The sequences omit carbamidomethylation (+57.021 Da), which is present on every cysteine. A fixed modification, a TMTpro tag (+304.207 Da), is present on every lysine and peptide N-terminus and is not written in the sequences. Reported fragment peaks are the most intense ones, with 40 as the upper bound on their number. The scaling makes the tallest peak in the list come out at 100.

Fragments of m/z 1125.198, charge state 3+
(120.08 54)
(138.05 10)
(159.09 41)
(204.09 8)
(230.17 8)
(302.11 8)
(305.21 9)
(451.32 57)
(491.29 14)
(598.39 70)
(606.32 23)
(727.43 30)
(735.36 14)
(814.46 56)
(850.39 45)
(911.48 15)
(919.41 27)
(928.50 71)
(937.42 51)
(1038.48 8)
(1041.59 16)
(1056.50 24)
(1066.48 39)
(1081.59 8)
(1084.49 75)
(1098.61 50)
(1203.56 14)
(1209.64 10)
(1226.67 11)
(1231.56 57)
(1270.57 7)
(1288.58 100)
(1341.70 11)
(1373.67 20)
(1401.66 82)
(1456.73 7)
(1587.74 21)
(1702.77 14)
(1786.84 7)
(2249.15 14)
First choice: WDEDSFFGLWDTNDDQGLNSEFK (prob. 99%)
Chemical formula: C140[13C]14H215N31[15N]4O50; Theoretical neutral mass: 3372.5708 Da; Intensity explained: 96%; Bond coverage: 21 of 22; Residues the ladder does not order: T12-N13
Interpreted peaks:
m/z 120.08: imm(F)
m/z 159.09: imm(W)
m/z 302.11: int. WD
m/z 305.21: whole tag
m/z 451.32: y1
m/z 491.29: b1
m/z 598.39: y2
m/z 606.32: b2
m/z 727.43: y3
m/z 735.36: b3
m/z 814.46: y4
m/z 850.39: b4
m/z 911.48: y5-NH3
m/z 919.41: b5-H2O
m/z 928.50: y5
m/z 937.42: b5
m/z 1041.59: y6
m/z 1056.50: a6
m/z 1066.48: b6-H2O
m/z 1081.59: y7-NH3
m/z 1084.49: b6
m/z 1098.61: y7
m/z 1203.56: a7
m/z 1209.64: y8-NH3
m/z 1226.67: y8
m/z 1231.56: b7
m/z 1270.57: b8-H2O
m/z 1288.58: b8
m/z 1341.70: y9
m/z 1373.67: a9
m/z 1401.66: b9
m/z 1456.73: y10
m/z 1587.74: b10
m/z 1702.77: b11
m/z 1786.84: y13

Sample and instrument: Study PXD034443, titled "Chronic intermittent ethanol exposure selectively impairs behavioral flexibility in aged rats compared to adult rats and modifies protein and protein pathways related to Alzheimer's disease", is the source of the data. The sample comes from Rattus norvegicus. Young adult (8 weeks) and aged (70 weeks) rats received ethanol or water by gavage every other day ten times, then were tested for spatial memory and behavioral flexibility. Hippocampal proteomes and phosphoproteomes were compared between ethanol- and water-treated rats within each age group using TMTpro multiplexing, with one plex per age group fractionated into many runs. The sample: material: hippocampus; time: young adult (8 weeks old at start); tmt mix: ethanol gavage and water gavage rats; fraction: 21. Digestion of the proteins employed trypsin. Tandem mass spectra were obtained on Q Exactive HF.